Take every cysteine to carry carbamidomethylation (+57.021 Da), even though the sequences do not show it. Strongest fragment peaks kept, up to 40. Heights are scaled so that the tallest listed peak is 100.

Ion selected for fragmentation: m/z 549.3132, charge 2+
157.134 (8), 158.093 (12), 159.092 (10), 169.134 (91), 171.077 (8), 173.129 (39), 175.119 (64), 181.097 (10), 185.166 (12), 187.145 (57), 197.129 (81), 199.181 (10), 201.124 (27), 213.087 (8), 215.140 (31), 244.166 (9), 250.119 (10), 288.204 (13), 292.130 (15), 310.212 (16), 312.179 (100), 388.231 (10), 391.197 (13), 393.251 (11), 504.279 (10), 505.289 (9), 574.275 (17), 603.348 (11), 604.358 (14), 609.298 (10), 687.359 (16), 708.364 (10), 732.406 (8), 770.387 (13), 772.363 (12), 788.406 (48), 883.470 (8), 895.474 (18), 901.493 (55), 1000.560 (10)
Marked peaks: y1-NH3 at 158.093 | a2 at 169.134 | y1 at 175.119 | internal IT-CO at 187.145 | b2 at 197.129 | internal IT at 215.140 | b3 at 310.212 | y2 at 312.179 | b4-H2O at 393.251 | y4 at 574.275 | y5 at 687.359 | y6 at 788.406 | y7 at 901.493 | y8 at 1000.560
Rank 1: PVITIFDHR, 99%
Mass error: +8.1 ppm
Backbone bonds with an ion: 7 of 8
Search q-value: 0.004
Precursor neutral mass: 1096.612 Da

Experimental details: The digest was prepared with trypsin. Acquisition instrument: Q Exactive.